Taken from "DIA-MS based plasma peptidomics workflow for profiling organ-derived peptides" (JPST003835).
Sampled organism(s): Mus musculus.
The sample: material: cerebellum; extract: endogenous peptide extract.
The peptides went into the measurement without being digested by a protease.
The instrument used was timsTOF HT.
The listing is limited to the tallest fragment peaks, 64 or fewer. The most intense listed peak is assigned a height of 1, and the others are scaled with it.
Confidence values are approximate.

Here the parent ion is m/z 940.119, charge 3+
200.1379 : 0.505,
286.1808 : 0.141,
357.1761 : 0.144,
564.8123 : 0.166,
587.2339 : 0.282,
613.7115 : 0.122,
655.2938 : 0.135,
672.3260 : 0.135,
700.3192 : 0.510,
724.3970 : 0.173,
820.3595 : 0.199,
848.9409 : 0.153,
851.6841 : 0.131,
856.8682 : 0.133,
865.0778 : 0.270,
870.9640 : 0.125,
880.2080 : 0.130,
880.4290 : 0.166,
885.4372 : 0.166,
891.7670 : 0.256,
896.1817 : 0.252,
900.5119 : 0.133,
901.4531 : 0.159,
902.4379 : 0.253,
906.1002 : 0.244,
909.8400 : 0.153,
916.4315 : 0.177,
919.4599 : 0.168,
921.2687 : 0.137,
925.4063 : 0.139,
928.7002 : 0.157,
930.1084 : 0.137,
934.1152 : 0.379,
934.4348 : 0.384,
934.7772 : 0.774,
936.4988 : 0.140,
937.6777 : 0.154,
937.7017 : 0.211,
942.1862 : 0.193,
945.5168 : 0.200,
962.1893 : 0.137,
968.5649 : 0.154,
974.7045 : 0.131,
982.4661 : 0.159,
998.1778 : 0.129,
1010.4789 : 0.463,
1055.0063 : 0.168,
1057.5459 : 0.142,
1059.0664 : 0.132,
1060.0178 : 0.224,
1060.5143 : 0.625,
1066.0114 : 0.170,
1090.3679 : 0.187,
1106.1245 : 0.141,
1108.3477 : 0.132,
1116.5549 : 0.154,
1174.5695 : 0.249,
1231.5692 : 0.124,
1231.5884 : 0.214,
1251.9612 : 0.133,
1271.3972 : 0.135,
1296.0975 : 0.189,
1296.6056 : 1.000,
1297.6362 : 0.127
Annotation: 820.3595 is y7, 1010.4789 is y17^2, 1060.0178 is y18^2, 1116.5549 is y19^2, 1231.5884 is y21^2, 1296.0975 is y22^2, 357.1761 is b3, 587.2339 is b5, 700.3192 is b6, 1060.5143 is b9, 1055.0063 is b18-18^2, 200.1379 is a2, 934.1152 is precursor-18^3, 934.4348 is precursor-17^3, 934.7772 is precursor-17^3 13C
Best candidate: NLEDDIVFNTFRMGKAFQKEDTAE
Posterior probability: 90%
Could also be: none close
PTMs: none
Chemical formula: C123H188N32O42S
Bond coverage: 7 of 23
Observed mass: 2817.335 Da